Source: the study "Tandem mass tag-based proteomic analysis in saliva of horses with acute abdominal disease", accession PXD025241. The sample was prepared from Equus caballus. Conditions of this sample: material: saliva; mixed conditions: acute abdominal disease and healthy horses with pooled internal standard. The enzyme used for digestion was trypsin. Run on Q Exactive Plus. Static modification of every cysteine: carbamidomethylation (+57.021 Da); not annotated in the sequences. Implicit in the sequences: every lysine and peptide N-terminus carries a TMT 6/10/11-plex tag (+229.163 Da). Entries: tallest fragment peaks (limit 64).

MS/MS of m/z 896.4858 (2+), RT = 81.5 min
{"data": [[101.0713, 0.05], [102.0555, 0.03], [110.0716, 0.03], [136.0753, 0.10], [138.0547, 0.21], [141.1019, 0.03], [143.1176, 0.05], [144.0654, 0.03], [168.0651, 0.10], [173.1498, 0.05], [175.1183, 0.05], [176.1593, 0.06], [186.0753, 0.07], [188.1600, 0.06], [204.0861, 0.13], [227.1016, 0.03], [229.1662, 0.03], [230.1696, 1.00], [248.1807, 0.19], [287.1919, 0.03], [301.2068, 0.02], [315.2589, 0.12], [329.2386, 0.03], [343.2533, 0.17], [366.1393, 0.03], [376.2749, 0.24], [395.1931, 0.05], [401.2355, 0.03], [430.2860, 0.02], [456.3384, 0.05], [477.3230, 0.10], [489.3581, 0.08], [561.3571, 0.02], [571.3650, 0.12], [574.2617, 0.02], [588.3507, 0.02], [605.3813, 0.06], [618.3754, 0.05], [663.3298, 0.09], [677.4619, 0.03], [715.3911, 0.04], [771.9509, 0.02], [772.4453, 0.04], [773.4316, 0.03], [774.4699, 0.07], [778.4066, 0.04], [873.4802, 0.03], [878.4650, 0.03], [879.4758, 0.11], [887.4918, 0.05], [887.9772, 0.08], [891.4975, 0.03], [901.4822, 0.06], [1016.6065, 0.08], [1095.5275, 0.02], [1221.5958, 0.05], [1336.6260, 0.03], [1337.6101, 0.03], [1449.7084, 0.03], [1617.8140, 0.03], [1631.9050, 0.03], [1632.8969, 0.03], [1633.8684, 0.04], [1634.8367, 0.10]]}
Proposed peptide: ILDSNELCGGQK (99%)
Modified residues: only the fixed ones | Elemental formula: C70[13C]8H132N18[15N]2O25S | Error: -1.8 ppm | Intensity explained: 47% | From protein: Alpha-2-macroglobulin like 1 (A2ML1, F6YA47) | Residues: 877-888 | Protein's organism: Equus caballus | Precursor neutral mass: 1790.957 Da
Assignments:
- Imm-Q, 101.0713
- Imm-E, 102.0555
- tag ion, 230.1696
- a1, 315.2589
- b1, 343.2533
- y1, 376.2749
- b2, 456.3384
- y3, 561.3571
- b3, 571.3650
- y4, 618.3754
- b5, 772.4453
- y5, 778.4066
- precursor-H2O^2, 887.4918
- precursor-NH3^2, 887.9772
- y6, 891.4975
- b6, 901.4822
- y9, 1221.5958
- y10, 1336.6260
- y11, 1449.7084